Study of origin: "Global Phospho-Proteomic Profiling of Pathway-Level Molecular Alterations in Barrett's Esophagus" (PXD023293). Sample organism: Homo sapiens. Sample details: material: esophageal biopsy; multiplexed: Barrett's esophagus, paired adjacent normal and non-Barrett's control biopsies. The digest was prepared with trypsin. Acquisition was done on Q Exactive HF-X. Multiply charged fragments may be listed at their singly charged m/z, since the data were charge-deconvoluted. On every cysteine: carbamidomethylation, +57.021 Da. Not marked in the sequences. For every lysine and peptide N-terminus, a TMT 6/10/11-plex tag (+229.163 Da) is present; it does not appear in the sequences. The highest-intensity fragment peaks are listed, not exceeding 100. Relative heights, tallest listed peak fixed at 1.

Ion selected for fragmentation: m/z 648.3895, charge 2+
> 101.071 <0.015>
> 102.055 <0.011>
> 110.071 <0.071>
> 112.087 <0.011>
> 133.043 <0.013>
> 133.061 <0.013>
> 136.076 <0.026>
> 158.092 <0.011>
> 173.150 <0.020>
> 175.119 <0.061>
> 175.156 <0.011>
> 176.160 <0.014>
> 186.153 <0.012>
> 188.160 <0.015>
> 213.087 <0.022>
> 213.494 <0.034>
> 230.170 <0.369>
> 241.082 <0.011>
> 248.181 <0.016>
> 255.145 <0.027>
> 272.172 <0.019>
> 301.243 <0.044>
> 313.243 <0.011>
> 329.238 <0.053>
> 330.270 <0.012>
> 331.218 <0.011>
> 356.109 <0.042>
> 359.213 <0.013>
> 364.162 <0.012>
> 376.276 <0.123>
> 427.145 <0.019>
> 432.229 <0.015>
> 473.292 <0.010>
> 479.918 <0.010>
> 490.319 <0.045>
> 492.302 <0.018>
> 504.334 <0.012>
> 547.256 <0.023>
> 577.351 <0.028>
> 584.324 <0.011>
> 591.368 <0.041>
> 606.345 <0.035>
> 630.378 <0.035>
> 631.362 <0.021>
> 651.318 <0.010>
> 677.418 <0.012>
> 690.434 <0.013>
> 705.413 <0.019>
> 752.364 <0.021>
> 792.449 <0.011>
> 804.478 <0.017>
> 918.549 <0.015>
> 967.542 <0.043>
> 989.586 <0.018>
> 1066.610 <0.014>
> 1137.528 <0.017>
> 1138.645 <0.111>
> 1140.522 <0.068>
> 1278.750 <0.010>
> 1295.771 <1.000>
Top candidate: VYNVSQK (prob. 99%)
Mods: only the fixed ones
Formula: C53[13C]8H100N12[15N]2O16
Theoretical neutral mass: 1294.7651 Da
Bond coverage: 6 of 6
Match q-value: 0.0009
Taxon: Homo sapiens
Annotated peaks: Q immonium (101.071), Y immonium (136.076), cleaved tag (230.170), a1 (301.243), b1 (329.238), y1 (376.276), b2 (492.302), y2 (504.334), y3 (591.368), b3 (606.345), a4 (677.418), y4 (690.434), b4 (705.413), b5 (792.449), y5 (804.478), y6 (967.542), prec (1295.771)